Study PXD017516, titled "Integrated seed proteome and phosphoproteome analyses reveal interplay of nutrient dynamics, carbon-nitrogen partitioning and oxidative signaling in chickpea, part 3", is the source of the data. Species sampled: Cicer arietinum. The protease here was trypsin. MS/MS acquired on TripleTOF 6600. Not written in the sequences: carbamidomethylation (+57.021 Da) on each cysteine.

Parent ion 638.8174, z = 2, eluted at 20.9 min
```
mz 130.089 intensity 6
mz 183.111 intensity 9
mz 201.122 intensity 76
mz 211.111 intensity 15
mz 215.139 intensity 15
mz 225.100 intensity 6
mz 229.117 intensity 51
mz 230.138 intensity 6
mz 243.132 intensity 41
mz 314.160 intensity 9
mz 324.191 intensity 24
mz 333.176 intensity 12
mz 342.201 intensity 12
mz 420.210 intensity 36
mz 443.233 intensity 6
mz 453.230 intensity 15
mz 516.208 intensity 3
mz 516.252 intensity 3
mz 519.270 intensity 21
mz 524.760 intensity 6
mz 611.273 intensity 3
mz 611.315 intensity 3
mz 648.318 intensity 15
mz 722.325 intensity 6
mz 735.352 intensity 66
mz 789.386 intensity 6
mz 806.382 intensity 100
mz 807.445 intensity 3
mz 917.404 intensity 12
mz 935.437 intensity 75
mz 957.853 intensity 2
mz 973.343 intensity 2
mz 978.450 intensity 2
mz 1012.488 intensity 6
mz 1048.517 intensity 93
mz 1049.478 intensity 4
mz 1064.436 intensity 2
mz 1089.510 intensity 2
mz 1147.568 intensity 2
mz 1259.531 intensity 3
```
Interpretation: EVLEASEVSGEK
ID confidence: secure, 99%
Other contenders: none found
Bond coverage: 9 of 11 | Protein: Leucine aminopeptidase 1-like (LOC101488227, A0A1S2YP09) | Residues: 477-488 | Protein's organism: Cicer arietinum | Neutral mass: 1275.620 Da
Peaks accounted for: 806.38 [y8], 1048.52 [y10], 201.12 [a2], 935.44 [y9], 735.35 [y7], 229.12 [b2], 243.13 [int LE], 420.21 [y4], 324.19 [b3-H2O], 519.27 [y5], 211.11 [b2-H2O], 215.14 [int LE-CO], 453.23 [b4-H2O], 648.32 [y6], 333.18 [y3], 342.20 [b3], 917.40 [y9-H2O], 130.09 [y1-NH3], 524.76 [y10^2+], 516.25 [y10-NH3^2+], 611.32 [b6-H2O], 1147.57 [y11]